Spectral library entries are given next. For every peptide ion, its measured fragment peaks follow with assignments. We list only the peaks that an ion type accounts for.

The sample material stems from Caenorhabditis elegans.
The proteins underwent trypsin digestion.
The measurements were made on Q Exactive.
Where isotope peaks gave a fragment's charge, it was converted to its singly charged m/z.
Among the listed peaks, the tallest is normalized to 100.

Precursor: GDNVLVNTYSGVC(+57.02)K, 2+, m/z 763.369
147.112 50 y1
287.097 76 b3
307.143 44 y2
327.204 12 internal NVL
358.171 79 a4
386.168 41 b4
482.225 30 b5-NH3
550.265 35 y5
928.422 80 y8
1027.484 100 y9
1140.568 76 y10
Reliability: very strong, 99%